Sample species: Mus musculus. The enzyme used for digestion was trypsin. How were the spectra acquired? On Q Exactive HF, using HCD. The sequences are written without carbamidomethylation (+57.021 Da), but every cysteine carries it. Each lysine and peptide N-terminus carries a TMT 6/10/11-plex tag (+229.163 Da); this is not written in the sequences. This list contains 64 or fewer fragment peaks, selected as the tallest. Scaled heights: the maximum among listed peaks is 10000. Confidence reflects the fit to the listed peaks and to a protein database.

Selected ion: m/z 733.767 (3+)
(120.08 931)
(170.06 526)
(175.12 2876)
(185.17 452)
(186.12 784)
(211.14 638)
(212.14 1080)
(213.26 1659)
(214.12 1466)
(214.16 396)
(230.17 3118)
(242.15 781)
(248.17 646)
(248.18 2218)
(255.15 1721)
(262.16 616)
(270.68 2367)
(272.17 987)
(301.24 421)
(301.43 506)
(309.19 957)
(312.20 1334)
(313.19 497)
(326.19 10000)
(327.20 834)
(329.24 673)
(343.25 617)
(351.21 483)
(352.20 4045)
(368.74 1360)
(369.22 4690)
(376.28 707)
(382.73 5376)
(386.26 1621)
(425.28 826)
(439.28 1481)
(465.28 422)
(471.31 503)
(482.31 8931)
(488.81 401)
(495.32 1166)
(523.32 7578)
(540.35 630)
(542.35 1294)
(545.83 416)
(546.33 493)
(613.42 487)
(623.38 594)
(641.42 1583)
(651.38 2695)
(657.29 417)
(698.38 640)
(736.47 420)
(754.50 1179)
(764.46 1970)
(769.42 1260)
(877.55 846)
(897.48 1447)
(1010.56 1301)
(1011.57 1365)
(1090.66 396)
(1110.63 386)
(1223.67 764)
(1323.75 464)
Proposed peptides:
1) VGHQLIVNVLQATDLPPR (confidence 99%)
Chemical formula: C96[13C]4H168N27[15N]O27
Monoisotopic mass: 2198.2738 Da
Share of listed intensity explained: 77%
Bonds covered: 16 of 17
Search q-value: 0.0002
Taxon: Mus musculus
Precursor neutral mass: 2198.279 Da
Fragment annotation: y1 (175.12); y2 (272.17); y3 (369.22); y4 (482.31); y6 (698.38); y7 (769.42); y8 (897.48); y9 (1010.56); y11 (1223.67); b1 (329.24); b2 (386.26); b3 (523.32); b3(2+) (262.16); b4 (651.38); b4(2+) (326.19); b5 (764.46); b5(2+) (382.73); b6 (877.55); b6(2+) (439.28); b7(2+) (488.81); b8 (1090.66); b8(2+) (545.83); y2-NH3 (255.15); y3-H2O (351.21); y3-NH3 (352.20); y4-NH3 (465.28); a1 (301.24); a3 (495.32); a4 (623.38); a5 (736.47); internal VN-CO (186.12); internal LP (211.14); internal VN (214.12); internal QL-CO (214.16); internal QL (242.15); internal VNV (313.19); internal IVN (327.20); cleaved tag (230.17); b8(2+) iso1 (546.33); y9 iso1 (1011.57)